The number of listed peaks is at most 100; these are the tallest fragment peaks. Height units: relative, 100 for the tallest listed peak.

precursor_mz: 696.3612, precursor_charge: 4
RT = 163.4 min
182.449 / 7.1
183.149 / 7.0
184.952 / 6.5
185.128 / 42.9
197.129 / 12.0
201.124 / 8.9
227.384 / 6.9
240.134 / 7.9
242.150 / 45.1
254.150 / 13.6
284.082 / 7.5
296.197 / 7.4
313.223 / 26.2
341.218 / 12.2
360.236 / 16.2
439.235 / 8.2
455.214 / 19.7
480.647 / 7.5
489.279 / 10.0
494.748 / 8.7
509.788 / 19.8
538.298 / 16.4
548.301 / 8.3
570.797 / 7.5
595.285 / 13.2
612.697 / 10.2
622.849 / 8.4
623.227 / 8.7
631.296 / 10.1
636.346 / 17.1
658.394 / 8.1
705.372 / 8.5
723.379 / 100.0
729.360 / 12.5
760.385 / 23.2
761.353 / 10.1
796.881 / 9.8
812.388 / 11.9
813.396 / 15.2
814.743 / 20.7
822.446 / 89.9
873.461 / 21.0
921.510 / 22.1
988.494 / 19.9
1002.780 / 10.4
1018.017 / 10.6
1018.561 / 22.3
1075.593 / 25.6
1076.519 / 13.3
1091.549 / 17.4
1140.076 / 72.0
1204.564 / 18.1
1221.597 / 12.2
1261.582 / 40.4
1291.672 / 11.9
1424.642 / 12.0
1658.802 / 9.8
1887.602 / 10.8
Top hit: ALGVYPFFRPIDDSEGPVVSFEGRK
Match probability: 99%
Elemental formula: C129H192N32O37
Theoretical neutral mass: 2781.4126 Da
Share of listed intensity explained: 65%
Backbone bonds with an ion: 15 of 24
Source protein: 8-amino-7-oxononanoate synthase (bioF-1, Q8KB43)
Residues: 34-58
Observed mass: 2781.416 Da
Stretches of unproven order: A1-L2, F8-D13, S14-E15, G23-K25
Peak assignments:
185.13 b2+
197.13 int. PV
242.15 b3+
254.15 int. GPV
296.20 int. PVV
313.22 a4+
341.22 b4+
360.24 y3+
489.28 y4+
509.79 y9++
538.30 y10++
548.30 int. PFFR
622.85 b11-NH3++
636.35 y5+
705.37 y6-H2O+
723.38 y6+
760.39 y20+++
814.74 y21+++
822.45 y7+
921.51 y8+
1018.02 y18++
1018.56 y9+
1075.59 y10+
1091.55 y19++
1140.08 y20++
1221.60 y21++
1291.67 y12+

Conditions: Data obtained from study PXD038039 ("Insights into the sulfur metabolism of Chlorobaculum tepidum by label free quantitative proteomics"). In terms of species, the sample is from Chlorobaculum tepidum TLS. Conditions of this sample: material: whole cell lysate; time: 40 hours post incubation. Proteins were proteolysed with trypsin. Fragmentation by HCD.